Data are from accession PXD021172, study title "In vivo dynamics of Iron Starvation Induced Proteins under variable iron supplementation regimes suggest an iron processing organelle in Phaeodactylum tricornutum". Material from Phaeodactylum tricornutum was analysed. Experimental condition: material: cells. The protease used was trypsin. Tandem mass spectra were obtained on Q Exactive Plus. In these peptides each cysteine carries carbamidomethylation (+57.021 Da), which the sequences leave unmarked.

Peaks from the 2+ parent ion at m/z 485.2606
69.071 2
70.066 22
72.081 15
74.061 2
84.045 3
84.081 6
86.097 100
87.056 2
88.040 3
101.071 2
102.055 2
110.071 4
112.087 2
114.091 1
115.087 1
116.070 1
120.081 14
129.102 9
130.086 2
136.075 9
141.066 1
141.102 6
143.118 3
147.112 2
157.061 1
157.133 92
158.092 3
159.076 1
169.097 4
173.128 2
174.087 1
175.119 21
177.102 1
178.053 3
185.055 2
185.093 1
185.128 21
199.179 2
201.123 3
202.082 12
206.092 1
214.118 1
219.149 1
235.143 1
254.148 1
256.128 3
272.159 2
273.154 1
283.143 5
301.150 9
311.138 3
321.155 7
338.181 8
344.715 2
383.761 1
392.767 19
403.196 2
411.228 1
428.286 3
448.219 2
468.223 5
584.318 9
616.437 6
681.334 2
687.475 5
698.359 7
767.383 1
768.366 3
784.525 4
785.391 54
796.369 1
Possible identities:
1. AISNVFYR	very strong, 99%
Mods: none
Theoretical neutral mass: 968.5080 Da
Error: -1.4 ppm
Matched intensity: 75%
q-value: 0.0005
Source protein: Serine/threonine protein phosphatase 2A regulatory subunit (PTTT1_LOCUS55656, A0A8J9SHK1)
Protein's organism: Phaeodactylum tricornutum
Measured neutral mass: 968.507 Da
Residues the ladder does not order: A1-I2, V5-F6
Labelled peaks: 175.119 -> y(1), 338.181 -> y(2), 584.318 -> y(4), 698.359 -> y(5), 785.391 -> y(6), 185.128 -> b(2), 272.159 -> b(3), 158.092 -> y(1)-NH3, 321.155 -> y(2)-NH3, 468.223 -> y(3)-NH3, 681.334 -> y(5)-NH3, 767.383 -> y(6)-H2O, 768.366 -> y(6)-NH3, 254.148 -> b(3)-H2O, 157.133 -> a(2), 173.128 -> IS-CO internal, 174.087 -> SN-CO internal, 201.123 -> IS internal, 202.082 -> SN internal, 214.118 -> NV internal, 283.143 -> FY-CO internal, 301.150 -> SNV internal, 311.138 -> FY internal, 448.219 -> SNVF internal, 72.081 -> imm(V), 86.097 -> imm(L/I), 87.056 -> imm(N), 112.087 -> imm(R-NH3), 120.081 -> imm(F), 136.075 -> imm(Y)